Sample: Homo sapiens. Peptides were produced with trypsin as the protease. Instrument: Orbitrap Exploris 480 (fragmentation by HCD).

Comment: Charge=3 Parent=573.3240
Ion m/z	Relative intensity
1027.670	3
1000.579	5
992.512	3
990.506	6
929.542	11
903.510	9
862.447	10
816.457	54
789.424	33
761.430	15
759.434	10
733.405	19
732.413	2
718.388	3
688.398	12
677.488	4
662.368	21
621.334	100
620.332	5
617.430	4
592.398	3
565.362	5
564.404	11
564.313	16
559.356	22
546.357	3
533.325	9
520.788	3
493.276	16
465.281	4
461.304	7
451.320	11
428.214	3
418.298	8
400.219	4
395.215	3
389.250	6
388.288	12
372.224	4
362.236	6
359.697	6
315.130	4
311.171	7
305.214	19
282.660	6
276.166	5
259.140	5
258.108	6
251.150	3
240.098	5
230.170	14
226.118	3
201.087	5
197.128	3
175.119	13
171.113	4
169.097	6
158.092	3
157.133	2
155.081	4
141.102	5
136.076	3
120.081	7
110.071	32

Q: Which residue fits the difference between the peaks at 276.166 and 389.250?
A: Delta = 113.084; match: leucine or isoleucine (L/I) (residue mass 113.084).

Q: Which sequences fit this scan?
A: [+304.2071]-GMAGPAIGAEGILTR (prob. 99%)

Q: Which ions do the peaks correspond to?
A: 141.102 int. PA-CO | 155.081 int. GP | 158.092 y1-NH3 | 169.097 int. PA | 171.113 int. IG | 175.119 y1 | 201.087 int. AE | 226.118 int. AGP | 240.098 int. GAE-H2O | 258.108 int. GAE | 259.140 y2-NH3 | 276.166 y2 | 305.214 cleaved tag | 315.130 int. GAEG | 362.236 b1 | 372.224 y3-NH3 | 389.250 y3 | 400.219 y8-NH3^2 | 493.276 b2 | 559.356 y5 | 564.313 b3 | 621.334 b4 | 688.398 y6 | 718.388 b5 | 759.434 y7 | 761.430 a6 | 789.424 b6 | 816.457 y8 | 929.542 y9 | 1000.579 y10
Apparently also in the isolation window: [+304.2071]-LDEAEQLALK[+304.2071]GGK[+304.2071] (4+), giving 451.320 y1 | 533.325 b2 | 565.362 y3 | 662.368 b3 | 733.405 b4 | 862.447 b5 | 990.506 b6